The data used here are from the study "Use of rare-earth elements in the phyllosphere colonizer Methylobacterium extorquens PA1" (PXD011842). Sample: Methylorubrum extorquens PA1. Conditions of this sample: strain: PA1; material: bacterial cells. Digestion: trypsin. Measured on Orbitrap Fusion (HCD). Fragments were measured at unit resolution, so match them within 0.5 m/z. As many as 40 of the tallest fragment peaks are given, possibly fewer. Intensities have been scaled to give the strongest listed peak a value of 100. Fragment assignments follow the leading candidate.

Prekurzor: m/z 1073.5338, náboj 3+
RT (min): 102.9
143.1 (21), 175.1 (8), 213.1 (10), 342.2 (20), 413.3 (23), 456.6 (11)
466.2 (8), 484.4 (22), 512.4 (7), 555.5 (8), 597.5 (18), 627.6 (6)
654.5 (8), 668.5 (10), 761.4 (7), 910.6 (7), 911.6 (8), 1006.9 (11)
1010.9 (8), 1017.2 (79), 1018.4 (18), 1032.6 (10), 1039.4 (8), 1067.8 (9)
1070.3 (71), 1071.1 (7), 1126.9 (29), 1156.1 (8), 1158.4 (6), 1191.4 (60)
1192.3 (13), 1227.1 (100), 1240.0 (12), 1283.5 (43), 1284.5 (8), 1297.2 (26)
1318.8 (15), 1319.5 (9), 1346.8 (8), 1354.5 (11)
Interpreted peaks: 175.1: y1+, 1070.3: y18++, 1126.9: y19++, 1191.4: y20++, 1283.5: y22++, 1318.8: y23++, 1354.5: y24++, 1017.2: y27+++, 512.4: b5+, 1010.9: y27-H2O+++, 143.1: a2+, 555.5: a6+, 484.4: b10++ or a5+, 1067.8: precursor-H2O+++
Putative peptide: AVPDEAALAELPEEERFVSEISATQVFDR
Certainty: fairly confident, 90%
Modified residues: none
Elemental formula: C141H220N36O50
Theoretical neutral mass: 3217.5779 Da
Explained intensity: 51%
Cleavages seen: 8 of 28
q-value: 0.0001